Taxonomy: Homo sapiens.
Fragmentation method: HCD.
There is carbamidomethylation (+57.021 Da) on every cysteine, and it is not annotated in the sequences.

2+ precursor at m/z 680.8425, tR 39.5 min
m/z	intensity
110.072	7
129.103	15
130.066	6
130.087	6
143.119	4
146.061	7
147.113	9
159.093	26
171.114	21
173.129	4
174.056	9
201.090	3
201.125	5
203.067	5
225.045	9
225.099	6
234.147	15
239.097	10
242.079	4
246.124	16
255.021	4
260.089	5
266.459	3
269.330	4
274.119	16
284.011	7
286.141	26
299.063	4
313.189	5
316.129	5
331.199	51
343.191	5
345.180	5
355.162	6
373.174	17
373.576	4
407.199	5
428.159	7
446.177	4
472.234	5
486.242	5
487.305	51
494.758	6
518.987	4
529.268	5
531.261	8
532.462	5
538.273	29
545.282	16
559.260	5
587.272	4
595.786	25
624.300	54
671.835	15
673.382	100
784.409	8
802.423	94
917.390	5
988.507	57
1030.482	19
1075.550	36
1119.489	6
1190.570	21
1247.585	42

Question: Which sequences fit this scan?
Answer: IGDSWEWRPSK, confident

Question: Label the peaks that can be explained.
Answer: 147.11 -> y1, 234.15 -> y2, 331.20 -> y3, 487.31 -> y4, 673.38 -> y5, 802.42 -> y6, 988.51 -> y7, 494.76 -> y7^2, 1075.55 -> y8, 538.27 -> y8^2, 1190.57 -> y9, 595.79 -> y9^2, 1247.59 -> y10, 624.30 -> y10^2, 171.11 -> b2, 286.14 -> b3, 373.17 -> b4, 559.26 -> b5, 1030.48 -> b8, 129.10 -> y1-18, 130.09 -> y1-17, 313.19 -> y3-18, 784.41 -> y6-18, 486.24 -> y7-17^2, 529.27 -> y8-18^2, 587.27 -> y9-17^2, 355.16 -> b4-18, 143.12 -> a2, 345.18 -> a4, 531.26 -> a5, 671.84 -> prec-18^2, 203.07 -> int. DS, 242.08 -> int. GDS-18, 246.12 -> int. SW-28, 260.09 -> int. GDS, 274.12 -> int. SW, 316.13 -> int. WE, 343.19 -> int. WR, 472.23 -> int. EWR, 159.09 -> W immonium